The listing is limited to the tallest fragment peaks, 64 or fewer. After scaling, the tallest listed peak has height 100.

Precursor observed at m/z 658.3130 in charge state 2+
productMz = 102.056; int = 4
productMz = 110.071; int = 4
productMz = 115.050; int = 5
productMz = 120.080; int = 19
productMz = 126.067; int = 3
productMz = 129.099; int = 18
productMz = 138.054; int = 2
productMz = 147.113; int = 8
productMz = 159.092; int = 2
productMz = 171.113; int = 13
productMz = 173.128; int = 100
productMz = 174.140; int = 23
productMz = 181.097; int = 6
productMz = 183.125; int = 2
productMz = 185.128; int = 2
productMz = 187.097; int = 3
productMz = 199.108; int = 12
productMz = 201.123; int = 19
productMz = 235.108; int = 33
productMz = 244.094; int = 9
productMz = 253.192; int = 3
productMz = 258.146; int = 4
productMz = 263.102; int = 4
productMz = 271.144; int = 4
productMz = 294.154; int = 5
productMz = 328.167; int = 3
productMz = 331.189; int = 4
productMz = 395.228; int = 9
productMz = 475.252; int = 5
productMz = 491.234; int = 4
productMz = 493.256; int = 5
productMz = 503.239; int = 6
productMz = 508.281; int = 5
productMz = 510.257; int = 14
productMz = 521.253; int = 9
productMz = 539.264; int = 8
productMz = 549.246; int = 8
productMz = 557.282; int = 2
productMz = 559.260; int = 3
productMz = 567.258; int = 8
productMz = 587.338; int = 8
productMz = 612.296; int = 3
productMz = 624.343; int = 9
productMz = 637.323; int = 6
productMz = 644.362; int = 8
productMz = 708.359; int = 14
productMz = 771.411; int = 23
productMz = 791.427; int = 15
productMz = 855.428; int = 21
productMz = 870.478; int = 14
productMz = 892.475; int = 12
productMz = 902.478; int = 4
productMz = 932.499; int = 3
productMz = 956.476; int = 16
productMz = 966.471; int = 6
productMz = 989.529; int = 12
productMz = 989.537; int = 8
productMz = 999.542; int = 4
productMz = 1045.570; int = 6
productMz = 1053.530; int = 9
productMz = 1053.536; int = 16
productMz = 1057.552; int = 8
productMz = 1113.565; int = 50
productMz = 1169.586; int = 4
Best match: DFPTFAELTM(+15.99)K, 99%
Modifications: oxidation on M10
Molecular formula: C60H90N12O19S
Calculated monoisotopic mass: 1314.6166 Da
Error: -3.9 ppm
Intensity explained: 27%
Precursor neutral mass: 1314.611 Da
Residues the ladder does not order: D1-F2, L8-M10
Peaks accounted for: immonium E 102.056, immonium F 120.080, y1 147.113, a2 235.108, b2 263.102, y4 508.281, y5 637.323, y6-CH4SO 644.362, y6 708.359, y7-CH4SO 791.427, y7 855.428, y8-CH4SO 892.475, y8 956.476, y9-CH4SO 989.529, y9 1053.530

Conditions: Enzymatic digestion was performed using trypsin.